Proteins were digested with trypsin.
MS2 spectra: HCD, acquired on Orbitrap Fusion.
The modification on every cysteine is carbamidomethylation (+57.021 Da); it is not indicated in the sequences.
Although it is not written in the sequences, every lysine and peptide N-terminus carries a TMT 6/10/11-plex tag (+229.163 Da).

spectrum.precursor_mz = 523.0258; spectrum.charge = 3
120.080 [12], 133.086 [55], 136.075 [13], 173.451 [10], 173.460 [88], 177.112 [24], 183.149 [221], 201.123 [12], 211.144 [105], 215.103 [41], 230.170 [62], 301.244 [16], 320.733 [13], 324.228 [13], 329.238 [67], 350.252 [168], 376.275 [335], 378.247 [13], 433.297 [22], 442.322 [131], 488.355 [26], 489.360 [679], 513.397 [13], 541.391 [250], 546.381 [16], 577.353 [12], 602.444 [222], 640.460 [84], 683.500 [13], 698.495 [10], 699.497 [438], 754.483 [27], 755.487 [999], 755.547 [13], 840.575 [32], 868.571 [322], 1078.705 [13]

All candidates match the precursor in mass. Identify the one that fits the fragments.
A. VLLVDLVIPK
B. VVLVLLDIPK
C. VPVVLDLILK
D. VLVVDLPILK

Answer: D, VLVVDLPILK.

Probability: 0.99
Explained peaks: internal LP-CO at 183.149; internal LP at 211.144; internal VD at 215.103; whole tag at 230.170; a1 at 301.244; internal LPI at 324.228; b1 at 329.238; y4 2+ at 350.252; y1 at 376.275; b2 at 442.322; y2 at 489.360; a3 at 513.397; b3 at 541.391; y3 at 602.444; b4 at 640.460; y4 at 699.497; b5 at 755.487; a6 at 840.575; b6 at 868.571; b8 at 1078.705